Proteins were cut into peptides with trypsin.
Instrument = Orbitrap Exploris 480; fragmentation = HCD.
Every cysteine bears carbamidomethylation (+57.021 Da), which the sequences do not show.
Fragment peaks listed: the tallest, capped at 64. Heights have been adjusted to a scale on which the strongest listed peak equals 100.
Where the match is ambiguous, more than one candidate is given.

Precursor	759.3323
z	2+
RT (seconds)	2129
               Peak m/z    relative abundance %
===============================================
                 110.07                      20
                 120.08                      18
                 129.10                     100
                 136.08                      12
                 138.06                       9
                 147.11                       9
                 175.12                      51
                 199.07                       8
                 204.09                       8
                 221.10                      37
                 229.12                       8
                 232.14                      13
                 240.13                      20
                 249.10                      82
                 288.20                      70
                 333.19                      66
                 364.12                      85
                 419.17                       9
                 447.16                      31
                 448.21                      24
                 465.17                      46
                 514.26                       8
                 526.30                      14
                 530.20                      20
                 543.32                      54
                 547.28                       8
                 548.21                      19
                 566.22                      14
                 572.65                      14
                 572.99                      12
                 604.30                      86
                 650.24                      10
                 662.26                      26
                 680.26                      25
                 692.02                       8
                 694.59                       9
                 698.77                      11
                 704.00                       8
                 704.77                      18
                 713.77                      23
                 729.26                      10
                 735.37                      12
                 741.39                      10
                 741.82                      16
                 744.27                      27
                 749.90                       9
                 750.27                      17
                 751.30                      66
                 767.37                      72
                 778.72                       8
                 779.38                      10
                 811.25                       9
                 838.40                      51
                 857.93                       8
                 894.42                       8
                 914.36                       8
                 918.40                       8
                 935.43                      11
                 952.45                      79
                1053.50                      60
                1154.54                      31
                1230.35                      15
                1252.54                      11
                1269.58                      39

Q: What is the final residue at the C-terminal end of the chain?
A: Arginine [R].

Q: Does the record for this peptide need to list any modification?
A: Yes, report cyclisation to pyroglutamate on the N-terminus.

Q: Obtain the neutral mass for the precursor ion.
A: 1516.650 Da, from (m/z − 1.00728) × 2.

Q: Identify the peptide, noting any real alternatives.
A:
  (pyro)-QHDTTNAYGVDTGR [0.99]

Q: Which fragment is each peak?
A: 110.07: imm(H), 136.08: imm(Y), 175.12: y1, 221.10: a2, 232.14: y2, 249.10: b2, 333.19: y3, 364.12: b3, 447.16: b4-H2O, 448.21: y4, 465.17: b4, 547.28: y5, 548.21: b5-H2O, 566.22: b5, 604.30: y6, 662.26: b6-H2O, 680.26: b6, 751.30: b7, 767.37: y7, 838.40: y8, 914.36: b8, 935.43: y9-NH3, 952.45: y9, 1053.50: y10, 1154.54: y11, 1252.54: y12-NH3, 1269.58: y12

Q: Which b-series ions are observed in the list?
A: b2, b3, b4, b5, b6, b7 and b8.